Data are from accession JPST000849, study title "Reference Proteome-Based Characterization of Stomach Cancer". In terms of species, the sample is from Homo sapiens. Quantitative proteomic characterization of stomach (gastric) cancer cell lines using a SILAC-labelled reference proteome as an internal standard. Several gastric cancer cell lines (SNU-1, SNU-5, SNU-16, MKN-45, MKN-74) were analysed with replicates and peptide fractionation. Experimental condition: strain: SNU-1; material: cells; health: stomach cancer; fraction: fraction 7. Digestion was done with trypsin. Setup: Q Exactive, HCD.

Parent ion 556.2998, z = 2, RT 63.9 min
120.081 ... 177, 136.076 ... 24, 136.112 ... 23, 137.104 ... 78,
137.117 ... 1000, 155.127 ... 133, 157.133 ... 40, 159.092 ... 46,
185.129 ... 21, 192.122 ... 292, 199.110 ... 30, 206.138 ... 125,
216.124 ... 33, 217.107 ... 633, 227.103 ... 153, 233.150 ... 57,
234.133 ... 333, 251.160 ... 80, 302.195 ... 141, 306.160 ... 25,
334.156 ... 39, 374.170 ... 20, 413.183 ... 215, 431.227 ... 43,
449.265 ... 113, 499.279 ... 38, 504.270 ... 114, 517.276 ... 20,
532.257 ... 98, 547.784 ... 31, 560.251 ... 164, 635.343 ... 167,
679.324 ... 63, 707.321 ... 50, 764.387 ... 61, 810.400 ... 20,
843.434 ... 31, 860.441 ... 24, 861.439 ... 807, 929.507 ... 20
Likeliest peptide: NK[+8.0142]PEWFFK[+8.0142]
Posterior probability: 0.99
Modifications: a heavy SILAC label on K2 and a heavy SILAC label on K8; Molecular formula: C43[13C]12H74N8[15N]4O12; Theoretical neutral mass: 1110.5833 Da; Mass error: +1.6 ppm; Explained intensity: 71%; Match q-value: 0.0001; Protein's organism: Homo sapiens; Measured neutral mass: 1110.585 Da
Identified fragments: y1-H2O (137.117), y6 (861.439), b2-NH3 (234.133), int(PEW) (413.183), Imm-F (120.081), y4 (635.343), int(PEWF) (560.251), int(PE) (227.103), y2 (302.195), y1 (155.127), y3 (449.265), b2 (251.160), y5 (764.387), b2-H2O (233.150), int(PEWFF) (707.321), Imm-W (159.092), y6++ (431.227), int(WF) (334.156), y7++ (499.279), y6-H2O (843.434), precursor-NH3++ (547.784), int(PE-CO) (199.110), int(WF-CO) (306.160), b6 (810.400)